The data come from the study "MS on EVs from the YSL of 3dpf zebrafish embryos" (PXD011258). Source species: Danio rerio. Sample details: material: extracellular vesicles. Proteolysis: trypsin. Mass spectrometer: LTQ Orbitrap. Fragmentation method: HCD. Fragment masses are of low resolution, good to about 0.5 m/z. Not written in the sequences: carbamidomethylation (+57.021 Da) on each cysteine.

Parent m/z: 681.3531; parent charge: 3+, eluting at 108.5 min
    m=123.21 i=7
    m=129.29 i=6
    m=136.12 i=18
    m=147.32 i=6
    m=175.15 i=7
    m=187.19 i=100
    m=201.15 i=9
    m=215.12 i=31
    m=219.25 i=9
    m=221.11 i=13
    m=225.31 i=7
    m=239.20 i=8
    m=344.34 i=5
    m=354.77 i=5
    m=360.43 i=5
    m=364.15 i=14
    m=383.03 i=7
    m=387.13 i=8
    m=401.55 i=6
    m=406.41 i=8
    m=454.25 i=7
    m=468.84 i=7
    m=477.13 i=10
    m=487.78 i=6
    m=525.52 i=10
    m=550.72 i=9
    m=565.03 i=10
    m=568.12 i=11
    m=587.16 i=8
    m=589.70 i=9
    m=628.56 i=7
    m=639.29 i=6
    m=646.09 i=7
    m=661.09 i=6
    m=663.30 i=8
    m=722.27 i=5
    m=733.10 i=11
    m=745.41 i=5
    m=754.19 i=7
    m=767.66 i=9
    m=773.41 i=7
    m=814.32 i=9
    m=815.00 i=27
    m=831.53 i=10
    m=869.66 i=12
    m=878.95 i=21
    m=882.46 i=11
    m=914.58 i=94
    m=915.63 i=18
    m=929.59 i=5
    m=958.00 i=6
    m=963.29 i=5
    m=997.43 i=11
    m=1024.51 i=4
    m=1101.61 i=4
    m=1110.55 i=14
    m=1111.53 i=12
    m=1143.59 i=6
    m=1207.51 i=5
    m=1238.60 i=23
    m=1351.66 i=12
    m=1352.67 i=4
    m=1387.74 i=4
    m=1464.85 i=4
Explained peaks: 175.15 -> y1 +R, 639.29 -> y5, 754.19 -> y6 +D, 882.46 -> y7 +K, 997.43 -> y8 +D, 1110.55 -> y9 +L, 1238.60 -> y10 +Q, 1351.66 -> y11 +L, 1464.85 -> y12 +L, 733.10 -> y12^2, 814.32 -> y13^2 +Y, 878.95 -> y14^2 +E, 914.58 -> y15^2 +A, 215.12 -> b2 +TL, 1143.59 -> b10-NH3, 187.19 -> a2, 136.12 -> imm. Y, 1352.67 -> y11 iso1
Candidate sequences:
* TLAEYLLQLDKDETAYR - 0.99
PTMs: none
Calculated mass: 2041.0368 Da
Error: +0.3 ppm
Explained intensity: 51%
Bonds covered: 12 of 16